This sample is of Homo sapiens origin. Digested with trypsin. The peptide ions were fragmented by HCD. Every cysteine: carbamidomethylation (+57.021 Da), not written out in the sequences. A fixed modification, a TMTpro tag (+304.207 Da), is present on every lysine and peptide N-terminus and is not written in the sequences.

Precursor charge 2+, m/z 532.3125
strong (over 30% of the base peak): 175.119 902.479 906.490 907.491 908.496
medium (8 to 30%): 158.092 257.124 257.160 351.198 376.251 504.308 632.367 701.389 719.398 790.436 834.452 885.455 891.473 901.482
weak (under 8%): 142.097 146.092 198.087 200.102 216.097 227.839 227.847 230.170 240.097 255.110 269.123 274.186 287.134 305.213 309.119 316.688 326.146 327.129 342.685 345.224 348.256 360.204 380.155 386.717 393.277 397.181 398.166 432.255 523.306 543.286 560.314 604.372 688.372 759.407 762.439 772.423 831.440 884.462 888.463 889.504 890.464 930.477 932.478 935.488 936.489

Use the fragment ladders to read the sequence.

In neutral form, the 2+ precursor at m/z 532.3125 has a mass of 1062.610 Da.

The y ladder begins at 19.018 (water plus a proton) and is read from the C-terminus:
y1 175.119: +156.101 = R
y2 274.186: +99.067 = V
y3 345.224: +71.038 = A
y4 432.255: +87.031 = S
y5 560.314: +128.059 = Q
y6 688.372: +128.058 = Q
MH+ - last y ion: 375.25 = A with the terminal +304.21

The b-ion series, read from the N-terminus, with a start of 1.007 (one proton):
b1 376.251: +375.244 = A with the terminal +304.21
b2 504.308: +128.057 = Q
b3 632.367: +128.059 = Q
b4 719.398: +87.031 = S
b5 790.436: +71.038 = A
b6 889.504: +99.068 = V
From the final b ion to the full peptide (MH+, water subtracted): 156.10 = R

The matching peptide is AQQSAVR; 1062.611 Da is its calculated mass.

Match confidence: 0.99
Peak annotations:
175.12 → y1
274.19 → y2
345.22 → y3
432.26 → y4
560.31 → y5
688.37 → y6
376.25 → b1
504.31 → b2
632.37 → b3
719.40 → b4
790.44 → b5
889.50 → b6
158.09 → y1-NH3
257.16 → y2-NH3
543.29 → y5-NH3
701.39 → b4-H2O
772.42 → b5-H2O
348.26 → a1
604.37 → a3
762.44 → a5
523.31 → precursor-H2O++
269.12 → int QSA-H2O
287.13 → int QSA
305.21 → cleaved tag